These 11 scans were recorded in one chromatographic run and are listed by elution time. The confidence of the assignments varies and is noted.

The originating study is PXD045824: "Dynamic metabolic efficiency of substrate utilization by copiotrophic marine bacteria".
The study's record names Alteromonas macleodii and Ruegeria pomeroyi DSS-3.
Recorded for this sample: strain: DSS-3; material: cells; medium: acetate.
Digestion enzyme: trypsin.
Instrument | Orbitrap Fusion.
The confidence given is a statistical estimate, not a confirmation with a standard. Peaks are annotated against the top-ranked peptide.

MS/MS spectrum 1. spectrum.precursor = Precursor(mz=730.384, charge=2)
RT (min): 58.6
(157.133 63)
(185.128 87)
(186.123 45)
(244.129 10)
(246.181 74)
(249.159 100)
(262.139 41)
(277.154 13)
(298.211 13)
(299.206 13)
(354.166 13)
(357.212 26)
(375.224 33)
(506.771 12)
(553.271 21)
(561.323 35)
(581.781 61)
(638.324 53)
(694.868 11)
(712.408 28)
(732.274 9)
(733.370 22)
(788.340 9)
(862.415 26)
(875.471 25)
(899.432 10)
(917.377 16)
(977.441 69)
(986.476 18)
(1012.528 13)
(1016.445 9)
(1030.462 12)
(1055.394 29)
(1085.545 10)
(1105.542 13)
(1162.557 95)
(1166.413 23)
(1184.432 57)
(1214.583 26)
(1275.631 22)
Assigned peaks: 246.181 -> y2 +VK; 375.224 -> y3 +E; 561.323 -> y5 +SV; 733.370 -> y7 +GD; 862.415 -> y8 +E; 977.441 -> y9 +D; 1105.542 -> y10 +K; 553.271 -> y10^2; 1162.557 -> y11 +G; 581.781 -> y11^2; 1275.631 -> y12 +I; 638.324 -> y12^2; 694.868 -> y13^2 +L; 185.128 -> b2 +AL; 298.211 -> b3 +I; 986.476 -> b10; 1085.545 -> b11 +V; 1214.583 -> b12 +E; 357.212 -> y3-18; 157.133 -> a2; 186.123 -> int GK; 244.129 -> int KD; 299.206 -> int IGK
Proposed sequence: ALIGKDEGDSVEVK
Probability correct: 0.99
Elemental formula: C62H106N16O24; Calculated monoisotopic mass: 1458.7566 Da; Cleavages seen: 11 of 13

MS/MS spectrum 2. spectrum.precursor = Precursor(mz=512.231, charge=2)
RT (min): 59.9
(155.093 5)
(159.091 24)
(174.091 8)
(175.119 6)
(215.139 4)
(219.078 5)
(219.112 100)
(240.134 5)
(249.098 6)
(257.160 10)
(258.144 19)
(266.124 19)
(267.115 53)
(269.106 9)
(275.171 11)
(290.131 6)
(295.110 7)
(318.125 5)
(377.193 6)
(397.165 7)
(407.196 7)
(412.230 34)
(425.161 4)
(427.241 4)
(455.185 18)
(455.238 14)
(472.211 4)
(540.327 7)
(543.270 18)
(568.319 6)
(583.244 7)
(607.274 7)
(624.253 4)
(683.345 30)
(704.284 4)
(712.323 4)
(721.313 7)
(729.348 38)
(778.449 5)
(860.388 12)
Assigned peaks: 275.171 -> y2 +QK; 412.230 -> y3 +H; 543.270 -> y4 +M; 729.348 -> y5 +W; 860.388 -> y6 +M; 295.110 -> b2 +YM; 257.160 -> y2-18; 258.144 -> y2-17; 712.323 -> y5-17; 267.115 -> a2; 266.124 -> int HQ; 269.106 -> int MH; 290.131 -> int MW-28; 318.125 -> int MW; 397.165 -> int MHQ; 455.185 -> int WMH; 583.244 -> int WMHQ; 159.091 -> imm W
Proposed sequence: YMWMHQK
Probability correct: 0.99
Elemental formula: C47H66N12O10S2; Calculated monoisotopic mass: 1022.4466 Da; Cleavages seen: 5 of 6

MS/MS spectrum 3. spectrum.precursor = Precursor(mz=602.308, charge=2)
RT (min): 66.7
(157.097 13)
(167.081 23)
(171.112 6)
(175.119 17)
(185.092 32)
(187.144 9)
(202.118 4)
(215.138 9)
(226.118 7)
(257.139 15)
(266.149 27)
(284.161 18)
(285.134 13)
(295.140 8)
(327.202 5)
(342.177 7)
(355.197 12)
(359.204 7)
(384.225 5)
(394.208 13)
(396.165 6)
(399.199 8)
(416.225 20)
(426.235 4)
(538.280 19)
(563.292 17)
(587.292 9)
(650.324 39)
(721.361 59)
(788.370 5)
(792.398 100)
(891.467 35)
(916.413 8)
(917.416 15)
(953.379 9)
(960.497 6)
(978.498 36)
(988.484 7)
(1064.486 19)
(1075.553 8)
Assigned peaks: 175.119 -> y1 +R; 359.204 -> y3 +PS; 416.225 -> y4 +G; 563.292 -> y5 +F; 650.324 -> y6 +S; 721.361 -> y7 +A; 792.398 -> y8 +A; 891.467 -> y9 +V; 978.498 -> y10 +S; 1075.553 -> y11 +P; 538.280 -> y11^2; 226.118 -> b3 +GAP; 342.177 -> y3-17; 399.199 -> y4-17; 960.497 -> y10-18; 295.140 -> b4-18; 394.208 -> b5-18; 157.097 -> int PS-28; 167.081 -> int PS-18; 171.112 -> int VA; 185.092 -> int PS; 266.149 -> int PSV-18; 284.161 -> int PSV; 355.197 -> int APSV; 426.235 -> int PSVAA
Proposed sequence: GAPSVAASFGPSR
Probability correct: 0.99
Elemental formula: C52H82N16O17; Calculated monoisotopic mass: 1202.6044 Da; Cleavages seen: 10 of 12

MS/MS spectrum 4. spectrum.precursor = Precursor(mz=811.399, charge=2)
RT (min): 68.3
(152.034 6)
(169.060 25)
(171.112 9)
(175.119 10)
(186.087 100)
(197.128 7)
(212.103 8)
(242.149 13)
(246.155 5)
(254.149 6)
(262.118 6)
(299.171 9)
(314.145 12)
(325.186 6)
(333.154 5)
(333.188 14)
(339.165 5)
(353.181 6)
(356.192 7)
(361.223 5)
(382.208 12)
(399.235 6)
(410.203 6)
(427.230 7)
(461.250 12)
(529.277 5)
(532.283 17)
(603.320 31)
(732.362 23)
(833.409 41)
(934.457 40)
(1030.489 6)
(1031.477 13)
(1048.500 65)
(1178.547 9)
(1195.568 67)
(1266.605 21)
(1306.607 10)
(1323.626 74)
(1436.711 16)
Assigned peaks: 175.119 -> y1 +R; 246.155 -> y2 +A; 333.188 -> y3 +S; 461.250 -> y4 +Q; 532.283 -> y5 +A; 603.320 -> y6 +A; 732.362 -> y7 +E; 833.409 -> y8 +T; 934.457 -> y9 +T; 1048.500 -> y10 +N; 1195.568 -> y11 +F; 1266.605 -> y12 +A; 1323.626 -> y13 +G; 1436.711 -> y14 +I; 186.087 -> b2 +GQ; 299.171 -> b3 +I; 356.192 -> b4 +G; 427.230 -> b5 +A; 1030.489 -> y10-18; 1031.477 -> y10-17; 1178.547 -> y11-17; 1306.607 -> y13-17; 169.060 -> b2-17; 339.165 -> b4-17; 410.203 -> b5-17; 399.235 -> a5; 171.112 -> int IG; 242.149 -> int QI; 262.118 -> int FN; 333.154 -> int AFN
Proposed sequence: GQIGAFNTTEAAQSAR
Probability correct: 0.99
Elemental formula: C67H108N22O25; Calculated monoisotopic mass: 1620.7856 Da; Cleavages seen: 14 of 15

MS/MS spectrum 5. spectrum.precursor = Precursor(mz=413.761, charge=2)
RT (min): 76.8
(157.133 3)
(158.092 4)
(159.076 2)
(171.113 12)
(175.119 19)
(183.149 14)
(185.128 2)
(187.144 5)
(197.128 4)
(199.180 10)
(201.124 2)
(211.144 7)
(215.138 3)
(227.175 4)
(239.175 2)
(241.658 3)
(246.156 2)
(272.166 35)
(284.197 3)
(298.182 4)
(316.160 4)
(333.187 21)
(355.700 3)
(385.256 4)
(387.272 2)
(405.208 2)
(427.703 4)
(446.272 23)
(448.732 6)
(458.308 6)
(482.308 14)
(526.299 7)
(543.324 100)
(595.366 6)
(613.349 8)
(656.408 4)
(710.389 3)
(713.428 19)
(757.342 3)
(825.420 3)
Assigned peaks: 175.119 -> y1 +R; 246.156 -> y2 +A; 333.187 -> y3 +S; 446.272 -> y4 +L; 543.324 -> y5 +P; 272.166 -> y5^2; 656.408 -> y6 +L; 713.428 -> y7 +G; 171.113 -> b2 +LG; 284.197 -> b3 +L; 158.092 -> y1-17; 316.160 -> y3-17; 526.299 -> y5-17; 159.076 -> int SA; 183.149 -> int LP-28; 201.124 -> int LS; 211.144 -> int LP
Proposed sequence: LGLPLSAR
Probability correct: 0.99
Elemental formula: C37H67N11O10; Calculated monoisotopic mass: 825.5072 Da; Cleavages seen: 7 of 7
Likely interfering peptide: ILLADDHALVR (3+, m/z 412.57): 227.175 -> b2; 387.272 -> y3; 458.308 -> y4; 595.366 -> y5; 710.389 -> y6; 825.420 -> y7

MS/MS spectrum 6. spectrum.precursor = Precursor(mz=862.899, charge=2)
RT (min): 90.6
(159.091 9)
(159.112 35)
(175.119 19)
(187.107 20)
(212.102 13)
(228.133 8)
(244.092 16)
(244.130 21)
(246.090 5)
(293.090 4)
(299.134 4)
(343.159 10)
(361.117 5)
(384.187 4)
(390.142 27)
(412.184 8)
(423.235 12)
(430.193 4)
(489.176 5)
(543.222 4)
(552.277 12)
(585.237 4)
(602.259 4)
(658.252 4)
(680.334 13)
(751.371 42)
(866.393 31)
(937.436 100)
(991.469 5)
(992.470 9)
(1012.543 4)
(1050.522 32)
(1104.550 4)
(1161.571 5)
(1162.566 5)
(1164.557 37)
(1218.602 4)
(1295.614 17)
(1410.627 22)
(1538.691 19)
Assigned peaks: 175.119 -> y1 +R; 423.235 -> y3 +FT; 552.277 -> y4 +E; 680.334 -> y5 +Q; 751.371 -> y6 +A; 866.393 -> y7 +D; 937.436 -> y8 +A; 1050.522 -> y9 +I; 1164.557 -> y10 +N; 1295.614 -> y11 +M; 1410.627 -> y12 +D; 1538.691 -> y14 +GA; 187.107 -> b2 +SV; 244.130 -> b3 +G; 430.193 -> b5 +AD; 412.184 -> b5-18; 543.222 -> b6-18; 658.252 -> b7-17; 159.112 -> a2; 228.133 -> int NI; 244.092 -> int GAD; 246.090 -> int MN; 343.159 -> int VGAD; 361.117 -> int DMN
Proposed sequence: SVGADMNIADAQEFTR
Probability correct: 0.99
Elemental formula: C71H113N21O27S; Calculated monoisotopic mass: 1723.7835 Da; Cleavages seen: 13 of 15

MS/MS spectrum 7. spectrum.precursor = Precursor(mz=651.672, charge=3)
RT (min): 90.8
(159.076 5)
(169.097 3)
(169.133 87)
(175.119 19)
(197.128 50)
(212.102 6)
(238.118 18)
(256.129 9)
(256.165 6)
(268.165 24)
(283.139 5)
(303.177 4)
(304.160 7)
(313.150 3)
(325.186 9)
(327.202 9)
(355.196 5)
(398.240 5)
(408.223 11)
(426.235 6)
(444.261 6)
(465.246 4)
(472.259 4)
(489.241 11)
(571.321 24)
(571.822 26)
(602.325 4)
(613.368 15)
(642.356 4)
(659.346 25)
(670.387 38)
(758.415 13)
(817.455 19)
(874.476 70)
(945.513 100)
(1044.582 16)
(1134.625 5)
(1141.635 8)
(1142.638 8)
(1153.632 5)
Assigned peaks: 175.119 -> y1 +R; 303.177 -> y3 +GA; 489.241 -> y5 +GE; 602.325 -> y6 +L; 659.346 -> y7 +G; 758.415 -> y8 +V; 1153.632 -> y12; 256.165 -> b3 +GVV; 327.202 -> b4 +A
Proposed sequence: GVVASGAEEPNALVGLGEGAR
Probability correct: 0.90
Elemental formula: C82H137N25O30; Calculated monoisotopic mass: 1951.9963 Da; Cleavages seen: 9 of 20
Likely interfering peptide: GTPVAGFGPLVER (2+, m/z 650.36): 159.076 -> b2; 256.129 -> b3; 304.160 -> y2; 355.196 -> b4; 426.235 -> b5; 613.368 -> y5; 670.387 -> y6; 817.455 -> y7; 874.476 -> y8; 945.513 -> y9; 1044.582 -> y10; 1141.635 -> y11

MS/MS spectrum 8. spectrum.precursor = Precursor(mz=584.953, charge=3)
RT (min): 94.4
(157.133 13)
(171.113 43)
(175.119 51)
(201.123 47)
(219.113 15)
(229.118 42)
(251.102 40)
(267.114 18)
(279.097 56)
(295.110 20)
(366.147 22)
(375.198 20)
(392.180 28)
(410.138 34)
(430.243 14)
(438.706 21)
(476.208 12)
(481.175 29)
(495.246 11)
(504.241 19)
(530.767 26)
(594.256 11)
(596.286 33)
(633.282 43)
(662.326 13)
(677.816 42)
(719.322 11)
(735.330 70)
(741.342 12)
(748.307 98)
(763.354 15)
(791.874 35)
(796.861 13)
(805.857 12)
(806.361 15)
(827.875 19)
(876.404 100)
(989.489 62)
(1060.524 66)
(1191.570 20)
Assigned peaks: 175.119 -> y1 +R; 375.198 -> y3 +AE; 504.241 -> y4 +E; 633.282 -> y5 +E; 748.307 -> y6 +D; 876.404 -> y7 +K; 438.706 -> y7^2; 989.489 -> y8 +L; 495.246 -> y8^2; 1060.524 -> y9 +A; 530.767 -> y9^2; 1191.570 -> y10 +M; 596.286 -> y10^2; 677.816 -> y11^2 +Y; 735.330 -> y12^2 +D; 791.874 -> y13^2 +I; 171.113 -> b2 +GL; 366.147 -> y6-17^2; 201.123 -> int ID-28; 229.118 -> int ID; 251.102 -> int DY-28; 267.114 -> int YM-28; 279.097 -> int DY; 295.110 -> int YM; 392.180 -> int IDY; 410.138 -> int DYM; 481.175 -> int DYMA
Proposed sequence: GLIDYMALKDEEAER
Probability correct: 0.99
Elemental formula: C75H121N19O27S; Calculated monoisotopic mass: 1751.8400 Da; Cleavages seen: 12 of 14

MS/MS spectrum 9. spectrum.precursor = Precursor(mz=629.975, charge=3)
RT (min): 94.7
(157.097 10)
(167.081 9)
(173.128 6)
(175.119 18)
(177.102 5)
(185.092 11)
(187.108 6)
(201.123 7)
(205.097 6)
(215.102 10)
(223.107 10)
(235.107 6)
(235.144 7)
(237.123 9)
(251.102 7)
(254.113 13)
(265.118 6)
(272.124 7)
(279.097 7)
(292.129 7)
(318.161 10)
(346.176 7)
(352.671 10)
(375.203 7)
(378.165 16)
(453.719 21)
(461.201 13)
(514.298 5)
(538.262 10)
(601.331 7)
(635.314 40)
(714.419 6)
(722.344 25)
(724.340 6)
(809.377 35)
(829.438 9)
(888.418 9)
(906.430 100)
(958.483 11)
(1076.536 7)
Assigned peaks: 175.119 -> y1 +R; 375.203 -> y3 +AE; 538.262 -> y4 +Y; 635.314 -> y5 +P; 318.161 -> y5^2; 722.344 -> y6 +S; 809.377 -> y7 +S; 906.430 -> y8 +P; 453.719 -> y8^2; 1076.536 -> y10 +GL; 215.102 -> b2 +VD; 378.165 -> b3 +Y; 352.671 -> y6-18^2; 888.418 -> y8-18; 187.108 -> a2; 157.097 -> int PS-28; 167.081 -> int PS-18; 173.128 -> int VT-28; 185.092 -> int PS; 201.123 -> int VT; 235.107 -> int YA; 237.123 -> int TY-28; 251.102 -> int DY-28; 254.113 -> int PSS-18; 265.118 -> int TY; 272.124 -> int PSS; 279.097 -> int DY; 292.129 -> int YAG; 461.201 -> int PYAE
Proposed sequence: VDYVTYAGLPSSPYAER
Probability correct: 0.99
Elemental formula: C86H126N20O28; Calculated monoisotopic mass: 1886.9050 Da; Cleavages seen: 10 of 16

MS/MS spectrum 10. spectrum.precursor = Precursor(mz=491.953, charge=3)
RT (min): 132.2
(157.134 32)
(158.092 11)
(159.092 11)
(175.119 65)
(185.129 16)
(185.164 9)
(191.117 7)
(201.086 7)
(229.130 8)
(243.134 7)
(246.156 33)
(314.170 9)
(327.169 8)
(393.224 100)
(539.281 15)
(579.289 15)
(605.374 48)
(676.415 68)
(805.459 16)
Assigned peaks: 175.119 -> y1 +R; 246.156 -> y2 +A; 393.224 -> y3 +F; 605.374 -> y5 +LV; 676.415 -> y6 +A; 805.459 -> y7 +E; 185.129 -> b2 +LA; 158.092 -> y1-17; 229.130 -> y2-17; 539.281 -> b6-17; 157.134 -> a2; 201.086 -> int EA; 243.134 -> int LE; 314.170 -> int LEA
Proposed sequence: LASNGLLEALVFAR
Probability correct: 0.99
Elemental formula: C67H112N18O19; Calculated monoisotopic mass: 1472.8351 Da; Cleavages seen: 7 of 13

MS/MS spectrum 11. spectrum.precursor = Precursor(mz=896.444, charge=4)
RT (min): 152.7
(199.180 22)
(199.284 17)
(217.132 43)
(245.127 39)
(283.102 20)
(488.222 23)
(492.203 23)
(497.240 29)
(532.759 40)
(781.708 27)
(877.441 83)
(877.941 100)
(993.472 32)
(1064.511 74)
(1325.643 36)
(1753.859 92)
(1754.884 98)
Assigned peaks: 1325.643 -> y11; 877.441 -> y15^2; 993.472 -> b9; 497.240 -> b9^2; 1064.511 -> b10 +A; 532.759 -> b10^2; 199.180 -> a2; 217.132 -> int PF-28; 245.127 -> int PF; 877.941 -> y15^2 iso1
Proposed sequence: LLSGHQNENALFGFDSVPFLATSFDDADKLWK
Probability correct: 0.60
Lower-ranked matches: other (0.40)